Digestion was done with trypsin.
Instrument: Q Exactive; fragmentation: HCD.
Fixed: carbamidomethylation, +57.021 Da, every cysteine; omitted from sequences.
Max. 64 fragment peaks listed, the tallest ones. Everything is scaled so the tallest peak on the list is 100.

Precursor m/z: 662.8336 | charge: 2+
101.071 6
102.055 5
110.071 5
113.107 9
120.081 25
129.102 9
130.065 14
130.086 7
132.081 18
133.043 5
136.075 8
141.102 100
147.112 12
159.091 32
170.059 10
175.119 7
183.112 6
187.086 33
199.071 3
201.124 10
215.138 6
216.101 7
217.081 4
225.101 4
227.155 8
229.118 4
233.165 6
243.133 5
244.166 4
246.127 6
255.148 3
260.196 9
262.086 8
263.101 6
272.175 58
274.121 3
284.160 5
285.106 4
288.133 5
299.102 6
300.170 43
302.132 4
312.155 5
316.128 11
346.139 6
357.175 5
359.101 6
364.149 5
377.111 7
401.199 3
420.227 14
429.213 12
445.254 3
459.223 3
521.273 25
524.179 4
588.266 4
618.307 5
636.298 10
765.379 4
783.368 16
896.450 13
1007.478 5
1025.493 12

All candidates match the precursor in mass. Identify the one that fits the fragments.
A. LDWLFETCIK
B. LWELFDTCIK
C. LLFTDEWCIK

B fits best.

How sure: 99%
Explained peaks: a2 at 272.175; b2 at 300.170; imm. W at 159.091; imm. F at 120.081; y4 at 521.273; y6 at 783.368; y3 at 420.227; y7 at 896.450; b3 at 429.213; y8 at 1025.493; y1 at 147.112; int WE at 316.128; y5 at 636.298; y1-18 at 129.102; y2 at 260.196; int TC at 262.086; y1-17 at 130.086; int DTC at 377.111; int DTC-18 at 359.101; int EL-28 at 215.138; int FD at 263.101; int FDT-18 at 346.139; int CI-28 at 246.127; imm. E at 102.055; int FDT at 364.149; int EL at 243.133; imm. C(cam) at 133.043; y8-18 at 1007.478; int WE-28 at 288.133; int FDTC at 524.179; int DT at 217.081; int CI at 274.121; int DT-18 at 199.071